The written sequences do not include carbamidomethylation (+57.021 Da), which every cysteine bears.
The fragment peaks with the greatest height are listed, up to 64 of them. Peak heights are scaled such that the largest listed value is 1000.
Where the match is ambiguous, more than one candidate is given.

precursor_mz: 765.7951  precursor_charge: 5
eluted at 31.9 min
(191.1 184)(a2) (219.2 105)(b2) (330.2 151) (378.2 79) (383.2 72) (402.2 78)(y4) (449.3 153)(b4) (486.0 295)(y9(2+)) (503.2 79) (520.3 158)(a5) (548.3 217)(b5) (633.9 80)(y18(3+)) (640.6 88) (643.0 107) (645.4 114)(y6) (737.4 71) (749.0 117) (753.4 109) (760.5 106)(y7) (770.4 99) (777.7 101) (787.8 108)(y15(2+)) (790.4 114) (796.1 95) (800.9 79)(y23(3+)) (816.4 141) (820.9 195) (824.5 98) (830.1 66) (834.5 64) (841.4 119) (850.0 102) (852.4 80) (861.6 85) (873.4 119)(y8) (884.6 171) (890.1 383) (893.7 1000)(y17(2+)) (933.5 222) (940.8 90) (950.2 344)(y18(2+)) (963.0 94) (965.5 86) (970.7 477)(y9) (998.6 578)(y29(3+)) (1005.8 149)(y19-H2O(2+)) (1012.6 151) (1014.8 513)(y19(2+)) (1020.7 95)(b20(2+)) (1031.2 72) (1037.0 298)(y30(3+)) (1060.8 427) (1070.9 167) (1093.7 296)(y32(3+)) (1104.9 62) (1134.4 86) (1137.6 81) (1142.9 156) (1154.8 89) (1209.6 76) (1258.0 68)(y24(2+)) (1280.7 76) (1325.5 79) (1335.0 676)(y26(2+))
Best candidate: AFDDVVADPVKPGNDGSIELPDRPGHGVPLDKDALAK
Match probability: 0.99
Elemental formula: C168H266N46O56 | Monoisotopic mass: 3823.9381 Da | Mass error: +0.3 ppm | Bonds covered: 17 of 36 | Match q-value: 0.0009 | Observed mass: 3823.939 Da | Residues the ladder does not order: A1-F2, V6-A7, P9-K11, P12-G13, D15-I18, P21-D22, R23-V28, K32-D33, A34-K37

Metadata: Sample details: run type: fraction series; organism: Candidatus Nanohaloarchaeum antarcticus with Halorubrum lacusprofundi (enrichment co-culture); material: cells (whole cell protein extract); extract: SDS-PAGE gel slice, in-gel trypsin digest; fraction: gel slice below 52 kDa. Peptides were generated by digestion with trypsin. MS used: Orbitrap Fusion Lumos. Expect fragment mass errors of up to 0.5 m/z.